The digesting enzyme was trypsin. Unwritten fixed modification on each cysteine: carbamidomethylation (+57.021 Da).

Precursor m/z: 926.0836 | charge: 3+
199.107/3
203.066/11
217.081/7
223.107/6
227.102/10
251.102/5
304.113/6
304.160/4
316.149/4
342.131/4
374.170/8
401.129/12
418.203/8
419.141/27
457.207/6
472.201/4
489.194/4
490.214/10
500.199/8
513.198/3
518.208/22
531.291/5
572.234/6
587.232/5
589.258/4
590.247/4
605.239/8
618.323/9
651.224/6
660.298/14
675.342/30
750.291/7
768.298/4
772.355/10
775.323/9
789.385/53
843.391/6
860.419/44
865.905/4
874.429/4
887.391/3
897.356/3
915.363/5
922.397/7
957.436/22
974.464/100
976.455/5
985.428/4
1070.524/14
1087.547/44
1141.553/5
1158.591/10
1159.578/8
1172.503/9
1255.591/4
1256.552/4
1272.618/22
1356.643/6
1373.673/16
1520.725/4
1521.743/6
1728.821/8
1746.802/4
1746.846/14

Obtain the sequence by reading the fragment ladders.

The precursor, m/z 926.0836 with charge state 3+, has neutral mass 2775.229 Da.

y series, reading in from the C-terminus, initial value water plus a proton (19.018):
y2 304.160: +285.142 = possibly E + R, or V + W (order not shown)
y3 418.203: +114.043 = N
y4 531.291: +113.088 = L/I
y5 618.323: +87.032 = S
y6 675.342: +57.019 = G
y7 789.385: +114.043 = N
y8 860.419: +71.034 = A
y9 974.464: +114.045 = N
y10 1087.547: +113.083 = L/I
y11 1158.591: +71.044 = A
y12 1272.618: +114.027 = N
y13 1373.673: +101.055 = T
y(n) 1746.846: +373.173 = residues not identified by this step
Going from the last y ion to the whole peptide (MH+): 1029.39 = residues not identified by this step

In the b series, reading runs from the N-terminus and begins at a proton (1.007):
b2 203.066: +202.059 = possibly A + M, or D + S (order not shown)
b3 304.113: +101.047 = T
b4 419.141: +115.028 = D
b5 518.208: +99.067 = V
b6 605.239: +87.031 = S
b7 768.298: +163.059 = Y
b8 915.363: +147.065 = F

b 915.363 plus y 1746.846 differs from the neutral mass plus two protons by 115.03 = D

That gives {202.059}TDVSYFD{373.173}TNALNANGSLN{285.142}; these steps do not settle the rest. I and L are not distinguished.

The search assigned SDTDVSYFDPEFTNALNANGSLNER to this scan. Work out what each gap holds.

The gap of 202.059 is SD, calculated 202.059.
The gap of 373.173 is PEF, calculated 373.164.
The gap of 285.142 is ER, calculated 285.144.
Total: 2775.226 Da calculated, 2775.229 Da from the precursor.

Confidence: firm, 99%
Assignments: [(304.160, "y2"), (418.203, "y3"), (531.291, "y4"), (618.323, "y5"), (675.342, "y6"), (789.385, "y7"), (860.419, "y8"), (974.464, "y9"), (1087.547, "y10"), (1158.591, "y11"), (1272.618, "y12"), (1373.673, "y13"), (1746.846, "y16"), (203.066, "b2"), (304.113, "b3"), (419.141, "b4"), (518.208, "b5"), (605.239, "b6"), (768.298, "b7"), (915.363, "b8"), (772.355, "y7-NH3"), (843.391, "y8-NH3"), (957.436, "y9-NH3"), (1070.524, "y10-NH3"), (1141.553, "y11-NH3"), (1255.591, "y12-NH3"), (1356.643, "y13-NH3"), (1728.821, "y16-H2O"), (401.129, "b4-H2O"), (500.199, "b5-H2O"), (587.232, "b6-H2O"), (750.291, "b7-H2O"), (897.356, "b8-H2O"), (490.214, "a5"), (199.107, "int PE-CO"), (217.081, "int DT"), (223.107, "int SY-CO"), (227.102, "int PE"), (251.102, "int SY"), (316.149, "int TDV"), (342.131, "int DPE"), (374.170, "int PEF"), (489.194, "int FDPE"), (513.198, "int SYFD"), (589.258, "int PEFTN"), (660.298, "int PEFTNA")]